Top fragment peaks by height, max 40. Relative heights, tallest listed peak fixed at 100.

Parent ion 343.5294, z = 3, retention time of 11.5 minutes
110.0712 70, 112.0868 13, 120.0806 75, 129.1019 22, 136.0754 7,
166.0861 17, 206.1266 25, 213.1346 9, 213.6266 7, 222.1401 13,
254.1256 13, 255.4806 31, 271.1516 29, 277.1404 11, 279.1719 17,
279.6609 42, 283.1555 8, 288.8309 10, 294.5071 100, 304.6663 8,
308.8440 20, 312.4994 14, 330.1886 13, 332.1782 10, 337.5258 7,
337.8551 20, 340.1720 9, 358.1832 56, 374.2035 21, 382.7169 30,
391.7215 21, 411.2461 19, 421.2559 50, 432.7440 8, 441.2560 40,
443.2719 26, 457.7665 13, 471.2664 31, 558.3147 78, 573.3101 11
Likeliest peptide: NRSIHRVF
ID confidence: very high
Modifications: none | Chemical formula: C45H73N17O11 | Cleavages seen: 7 of 7 | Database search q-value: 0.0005 | Protein: Patatin-like phospholipase domain-containing protein 6 (PNPLA6, Q8IY17) | Location: 1067-1074
Fragment matches: 166.09 -> y1 | 421.26 -> y3 | 558.31 -> y4 | 279.66 -> y4²⁺ | 457.77 -> y7²⁺ | 271.15 -> b2 | 358.18 -> b3 | 471.27 -> b4 | 304.67 -> b5²⁺ | 382.72 -> b6²⁺ | 254.13 -> b2-NH3 | 340.17 -> b3-H2O | 374.20 -> b6-NH3²⁺ | 330.19 -> a3 | 443.27 -> a4 | 337.53 -> precursor-H2O³⁺ | 337.86 -> precursor-NH3³⁺ | 110.07 -> immonium H | 112.09 -> immonium R-NH3 | 120.08 -> immonium F

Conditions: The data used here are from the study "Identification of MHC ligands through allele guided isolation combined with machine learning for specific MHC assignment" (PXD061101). The sample under study is from Homo sapiens. The study tests how the acetonitrile concentration used to elute MHC class I ligands from C18 cartridges changes which ligands are recovered, including modified peptides and allele-specific ligands. Immunoprecipitated MHC eluates from one cell line lysate were split and eluted with 5%, 20%, 35%, 50% acetonitrile or a sequential mix. The data also support a new MHC class I ligand prediction algorithm. Sample details: strain: LP-1; material: cell line MHC class I immunopeptides; extract: 35% acetonitrile C18 elution. The experiment did not involve protease digestion of the sample. Recorded with HCD fragmentation (instrument: Q Exactive).